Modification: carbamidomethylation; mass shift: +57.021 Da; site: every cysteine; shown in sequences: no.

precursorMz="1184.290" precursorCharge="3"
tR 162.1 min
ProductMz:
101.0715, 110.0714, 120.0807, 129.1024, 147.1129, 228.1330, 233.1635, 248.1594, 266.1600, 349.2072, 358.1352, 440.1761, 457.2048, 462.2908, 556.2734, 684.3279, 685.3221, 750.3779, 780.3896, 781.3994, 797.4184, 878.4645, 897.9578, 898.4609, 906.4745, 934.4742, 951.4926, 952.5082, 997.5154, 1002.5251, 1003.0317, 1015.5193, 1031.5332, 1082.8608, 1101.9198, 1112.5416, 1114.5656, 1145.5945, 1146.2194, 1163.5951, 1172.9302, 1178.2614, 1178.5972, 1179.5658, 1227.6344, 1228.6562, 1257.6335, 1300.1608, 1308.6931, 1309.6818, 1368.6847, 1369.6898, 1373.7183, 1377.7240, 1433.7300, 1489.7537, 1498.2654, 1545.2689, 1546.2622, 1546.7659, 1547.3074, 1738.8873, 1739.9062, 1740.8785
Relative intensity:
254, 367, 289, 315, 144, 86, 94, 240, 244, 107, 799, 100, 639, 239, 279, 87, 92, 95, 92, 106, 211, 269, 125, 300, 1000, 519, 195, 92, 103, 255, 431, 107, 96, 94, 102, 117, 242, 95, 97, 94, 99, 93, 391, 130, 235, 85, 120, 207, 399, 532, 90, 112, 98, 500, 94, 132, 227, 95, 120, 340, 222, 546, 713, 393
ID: DNQVVQLHPSTVLDHKPEWVLYNEFVLTTK with an M+1 precursor (90%)
PTMs: none
Elemental formula: C163H249N41O48
Calculated monoisotopic mass: 3548.8304 Da
Share of listed intensity explained: 69%
Protein: ATP-dependent RNA helicase DHX15 (DHX15, O43143)
Location: 715-744
Precursor neutral mass: 3549.848 Da (M+1 peak)
Residues whose order the peaks leave open: D1-Q3, S10-D14, H15-K16, P17-W19, V20-L21, N23-V26
Marked peaks: 147.1129 -> y1, 248.1594 -> y2, 349.2072 -> y3, 462.2908 -> y4, 1114.5656 -> y9, 1738.8873 -> y14, 1002.5251 -> y16(2+), 1308.6931 -> y22(2+), 1547.3074 -> y26(2+), 358.1352 -> b3, 457.2048 -> b4, 556.2734 -> b5, 684.3279 -> b6, 797.4184 -> b7, 934.4742 -> b8, 1031.5332 -> b9, 1546.7659 -> b14, 906.4745 -> b16(2+), 1112.5416 -> b19(2+), 1300.1608 -> b22(2+), 129.1024 -> y1-18, 1309.6818 -> y11-17, 1368.6847 -> y23-17(2+), 440.1761 -> b4-17, 780.3896 -> b7-17, 897.9578 -> b16-17(2+), 1178.2614 -> precursor-17(3+), 228.1330 -> QV internal, 266.1600 -> HK internal, 101.0715 -> immonium Q, 110.0714 -> immonium H, 120.0807 -> immonium F, 781.3994 -> b7-17 M+1, 898.4609 -> b16-17(2+) M+1, 1003.0317 -> y16(2+) M+1, 1178.5972 -> precursor-17(3+) M+1

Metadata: The sample derives from Homo sapiens. Conditions of this sample: material: prostate tissue, formalin-fixed paraffin-embedded; method: Super-SILAC spike-in standard, SAX fractionation, Q Exactive; extract: whole cell protein extract, FASP digest. Peptides were generated by digestion with trypsin. The fragments were produced by HCD.